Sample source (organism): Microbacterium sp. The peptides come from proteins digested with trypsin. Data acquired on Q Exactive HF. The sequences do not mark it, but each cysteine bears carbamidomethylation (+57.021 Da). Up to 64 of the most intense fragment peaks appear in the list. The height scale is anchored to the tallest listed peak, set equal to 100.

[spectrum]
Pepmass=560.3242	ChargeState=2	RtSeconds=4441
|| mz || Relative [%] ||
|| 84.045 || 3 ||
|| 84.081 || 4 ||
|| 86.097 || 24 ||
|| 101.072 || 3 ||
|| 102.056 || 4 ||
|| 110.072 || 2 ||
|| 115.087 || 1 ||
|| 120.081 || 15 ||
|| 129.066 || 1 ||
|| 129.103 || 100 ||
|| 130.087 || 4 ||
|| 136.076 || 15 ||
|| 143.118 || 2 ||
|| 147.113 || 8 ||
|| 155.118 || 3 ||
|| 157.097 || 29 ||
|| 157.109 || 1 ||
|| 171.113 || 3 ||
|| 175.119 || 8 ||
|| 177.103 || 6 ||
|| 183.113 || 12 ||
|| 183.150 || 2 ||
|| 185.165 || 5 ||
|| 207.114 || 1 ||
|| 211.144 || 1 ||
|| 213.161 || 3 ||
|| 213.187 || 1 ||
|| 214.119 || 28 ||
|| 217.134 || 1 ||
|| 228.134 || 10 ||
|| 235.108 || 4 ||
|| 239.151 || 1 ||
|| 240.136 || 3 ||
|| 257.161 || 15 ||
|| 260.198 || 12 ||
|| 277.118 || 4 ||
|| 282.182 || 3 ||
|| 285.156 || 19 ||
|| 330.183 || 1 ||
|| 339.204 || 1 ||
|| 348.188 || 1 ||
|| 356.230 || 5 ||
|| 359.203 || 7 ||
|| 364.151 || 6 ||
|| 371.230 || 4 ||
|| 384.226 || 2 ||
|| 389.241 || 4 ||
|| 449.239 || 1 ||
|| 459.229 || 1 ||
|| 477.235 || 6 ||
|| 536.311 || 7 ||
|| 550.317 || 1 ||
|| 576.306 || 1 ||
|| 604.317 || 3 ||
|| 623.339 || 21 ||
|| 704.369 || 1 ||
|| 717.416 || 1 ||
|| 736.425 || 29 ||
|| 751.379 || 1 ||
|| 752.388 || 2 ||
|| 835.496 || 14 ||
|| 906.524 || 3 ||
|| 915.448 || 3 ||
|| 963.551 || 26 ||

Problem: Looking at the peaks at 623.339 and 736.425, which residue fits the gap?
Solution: Gap: 113.086 | Match: leucine or isoleucine (L/I) | Residue mass: 113.084

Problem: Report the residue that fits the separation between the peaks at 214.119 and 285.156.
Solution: A residue mass of 71.037, that of alanine (A), matches the observed gap of 71.037.

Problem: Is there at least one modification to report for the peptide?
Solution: No modification to report.

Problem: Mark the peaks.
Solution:
147.113  y1
260.198  y2
389.241  y3
536.311  y4
623.339  y5
736.425  y6
835.496  y7
906.524  y8
963.551  y9
157.097  b2
214.119  b3
285.156  b4
384.226  b5
130.087  y1-NH3
371.230  y3-H2O
129.103  a2
257.161  a4
356.230  a5
101.072  int GA-CO
129.066  int GA
143.118  int AV-CO
171.113  int AV
185.165  int VL-CO
207.114  int SF-CO
213.161  int VL
228.134  int VGA
235.108  int SF
277.118  int FE
364.151  int SFE
477.235  int LSFE
84.045  Imm-E-H2O
84.081  Imm-K-NH3
86.097  Imm-L/I
102.056  Imm-E
120.081  Imm-F

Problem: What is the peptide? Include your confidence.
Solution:
1) GVGAVLSFELK (secure, 99%)

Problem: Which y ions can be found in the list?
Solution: y1, y2, y3, y4, y5, y6, y7, y8 and y9.